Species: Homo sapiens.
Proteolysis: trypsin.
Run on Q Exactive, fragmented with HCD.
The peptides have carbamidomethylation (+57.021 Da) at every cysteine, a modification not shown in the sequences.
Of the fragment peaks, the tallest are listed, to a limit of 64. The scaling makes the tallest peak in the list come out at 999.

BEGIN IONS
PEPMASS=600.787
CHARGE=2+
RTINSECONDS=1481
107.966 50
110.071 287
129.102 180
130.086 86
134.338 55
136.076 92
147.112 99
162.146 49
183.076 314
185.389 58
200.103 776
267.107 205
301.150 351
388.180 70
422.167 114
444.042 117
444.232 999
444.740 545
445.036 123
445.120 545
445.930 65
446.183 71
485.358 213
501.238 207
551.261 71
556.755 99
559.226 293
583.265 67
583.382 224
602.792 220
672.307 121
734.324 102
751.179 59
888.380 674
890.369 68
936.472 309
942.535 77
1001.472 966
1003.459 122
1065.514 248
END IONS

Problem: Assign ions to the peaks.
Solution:
147.112 y1 +K
422.167 y3 +CD
559.226 y4 +H
672.307 y5 +L
888.380 y7 +SE
1001.472 y8 +L
501.238 y8 2+
200.103 b2 +AQ
129.102 y1-H2O
130.086 y1-NH3
556.755 y9-NH3 2+
183.076 b2-NH3
110.071 Imm-H

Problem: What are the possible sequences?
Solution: AQLSELHCDK - firm, 99%

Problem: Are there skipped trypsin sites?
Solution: It has none.

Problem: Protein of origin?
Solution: Hemoglobin subunit gamma-2 (HBG2, P69892), residues 87 to 96 (not unique: other genes encoding it, 1).

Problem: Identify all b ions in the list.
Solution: b2.